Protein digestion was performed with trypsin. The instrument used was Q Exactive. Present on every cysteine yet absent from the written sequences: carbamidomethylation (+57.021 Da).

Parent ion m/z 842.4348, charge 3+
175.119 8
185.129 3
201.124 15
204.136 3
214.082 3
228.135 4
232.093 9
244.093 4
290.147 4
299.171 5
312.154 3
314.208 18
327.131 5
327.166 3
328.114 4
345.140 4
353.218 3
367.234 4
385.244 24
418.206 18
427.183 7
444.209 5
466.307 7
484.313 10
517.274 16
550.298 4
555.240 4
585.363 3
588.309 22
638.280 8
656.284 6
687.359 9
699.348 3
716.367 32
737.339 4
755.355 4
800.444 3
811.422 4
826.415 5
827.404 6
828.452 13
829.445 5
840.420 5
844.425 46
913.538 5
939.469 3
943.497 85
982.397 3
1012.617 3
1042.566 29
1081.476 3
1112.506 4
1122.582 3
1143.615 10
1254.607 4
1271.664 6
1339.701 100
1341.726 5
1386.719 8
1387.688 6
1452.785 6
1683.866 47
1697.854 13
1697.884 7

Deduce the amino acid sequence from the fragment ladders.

The precursor appears at m/z 842.4348 with charge 3+; its neutral mass is 2524.283 Da.

In the y series, reading runs from the C-terminus and begins at water plus a proton (19.018):
y1 175.119: +156.101 = R
y2 290.147: +115.028 = D
y3 418.206: +128.059 = Q
y4 517.274: +99.068 = V
y5 588.309: +71.035 = A
y6 716.367: +128.058 = Q
y7 844.425: +128.058 = Q
y8 943.497: +99.072 = V
y9 1042.566: +99.069 = V
y10 1143.615: +101.049 = T
y11 1271.664: +128.049 = Q
y? 1697.854: +426.190 = residues left unassigned
Mass difference, last y ion to MH+: 827.44 = residues left unassigned

Series: b; read from: N-terminus; start: a proton (1.007):
b2 201.124: +200.117 = a gap that may be L/I + S, or T + V (this step gives no order)
b3 314.208: +113.084 = L/I
b4 385.244: +71.036 = A
b5 484.313: +99.069 = V
b6 585.363: +101.050 = T
b8 828.452: +243.089 = a gap that may be D + Q, or E + N, or G + W (this step gives no order)

Result: {200.117}LAVT{243.089}{426.190}QTVVQQAVQDR, incomplete where a mass is shown. Leu and Ile weigh the same, so both are written L.

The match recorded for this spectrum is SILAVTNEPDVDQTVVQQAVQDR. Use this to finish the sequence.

The gap of 200.117 is SI, calculated 200.116.
The gap of 243.089 is NE, calculated 243.086.
The gap of 426.190 is PDVD, calculated 426.175.
The peptide's calculated mass is 2524.277 Da.

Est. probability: 99%
What each peak is:
ion	m/z
y1	175.119
internal-LA	185.129
b2	201.124
internal-VQ	228.135
internal-NE	244.093
y2	290.147
internal-QAV	299.171
internal-PDV	312.154
b3	314.208
internal-TNE-H2O	327.131
internal-TNE	345.140
b4-H2O	367.234
b4	385.244
y3	418.206
internal-PDVD	427.183
internal-VTNE	444.209
b5-H2O	466.307
b5	484.313
y4	517.274
internal-PDVDQ	555.240
b6	585.363
y5	588.309
y6-NH3	699.348
y6	716.367
b8-NH3	811.422
y7-H2O	826.415
y7-NH3	827.404
b8	828.452
y15-H2O++	840.420
y7	844.425
y8	943.497
y9	1042.566
b11-NH3	1122.582
y10	1143.615
b12	1254.607
y11	1271.664
y12	1386.719
y15	1697.854